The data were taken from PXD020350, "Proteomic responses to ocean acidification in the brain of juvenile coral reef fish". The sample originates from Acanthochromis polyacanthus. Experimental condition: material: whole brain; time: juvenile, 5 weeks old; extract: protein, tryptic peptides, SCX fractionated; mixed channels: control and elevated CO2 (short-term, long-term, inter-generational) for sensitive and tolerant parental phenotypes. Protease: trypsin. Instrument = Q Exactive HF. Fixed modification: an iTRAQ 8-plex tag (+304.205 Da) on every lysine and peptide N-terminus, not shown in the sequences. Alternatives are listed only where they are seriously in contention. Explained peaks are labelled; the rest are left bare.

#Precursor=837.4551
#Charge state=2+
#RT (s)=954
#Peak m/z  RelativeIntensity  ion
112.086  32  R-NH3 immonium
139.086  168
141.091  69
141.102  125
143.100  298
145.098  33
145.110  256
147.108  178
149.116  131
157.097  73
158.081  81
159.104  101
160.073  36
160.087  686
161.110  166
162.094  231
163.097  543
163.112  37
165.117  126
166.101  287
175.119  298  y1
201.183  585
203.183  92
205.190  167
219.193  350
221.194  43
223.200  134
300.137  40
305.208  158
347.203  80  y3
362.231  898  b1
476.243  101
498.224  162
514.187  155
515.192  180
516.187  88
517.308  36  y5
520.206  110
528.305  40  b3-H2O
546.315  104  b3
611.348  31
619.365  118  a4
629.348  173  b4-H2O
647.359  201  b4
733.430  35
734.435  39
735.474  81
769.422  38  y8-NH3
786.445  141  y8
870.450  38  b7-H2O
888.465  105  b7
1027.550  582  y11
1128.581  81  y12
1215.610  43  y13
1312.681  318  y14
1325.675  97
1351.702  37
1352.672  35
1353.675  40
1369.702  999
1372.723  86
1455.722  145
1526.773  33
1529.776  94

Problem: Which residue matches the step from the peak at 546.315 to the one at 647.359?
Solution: The interval measures 101.044 and matches threonine (T), residue mass 101.048.

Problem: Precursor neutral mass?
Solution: 1672.896 Da, where the mass equals 2 times (m/z − 1.00728).

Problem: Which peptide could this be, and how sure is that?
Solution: {"GPSTPGSPATGITAR": "99%"}